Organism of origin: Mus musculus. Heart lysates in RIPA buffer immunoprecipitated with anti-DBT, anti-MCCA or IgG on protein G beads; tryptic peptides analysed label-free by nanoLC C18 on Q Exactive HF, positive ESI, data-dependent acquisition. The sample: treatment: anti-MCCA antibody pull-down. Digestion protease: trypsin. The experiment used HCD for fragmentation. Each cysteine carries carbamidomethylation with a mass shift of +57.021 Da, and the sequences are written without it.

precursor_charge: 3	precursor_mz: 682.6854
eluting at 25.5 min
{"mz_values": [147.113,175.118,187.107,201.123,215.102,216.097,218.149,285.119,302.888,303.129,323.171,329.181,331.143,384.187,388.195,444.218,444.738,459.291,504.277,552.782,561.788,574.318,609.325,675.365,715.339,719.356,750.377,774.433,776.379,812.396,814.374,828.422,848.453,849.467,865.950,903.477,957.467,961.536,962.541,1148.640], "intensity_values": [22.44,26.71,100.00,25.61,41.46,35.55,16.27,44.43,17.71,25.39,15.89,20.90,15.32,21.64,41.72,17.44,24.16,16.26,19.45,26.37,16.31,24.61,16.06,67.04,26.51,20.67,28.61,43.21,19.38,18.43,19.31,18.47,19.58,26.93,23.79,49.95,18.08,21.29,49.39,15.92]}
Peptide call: DVTPPQTAGYIEVTDLQAK
Assignment confidence: 99%
Mods: none | Molecular formula: C90H144N22O32 | Theoretical neutral mass: 2045.0317 Da | Mass error: +1.3 ppm | Explained intensity: 42% | Taxon: Mus musculus
Fragment matches:
147.113 y1
218.149 y2
459.291 y4
574.318 y5
675.365 y6
774.433 y7
903.477 y8
865.950 y16 2+
215.102 b2
201.123 y2-NH3
329.181 y3-NH3
187.107 a2
323.171 PPQ internal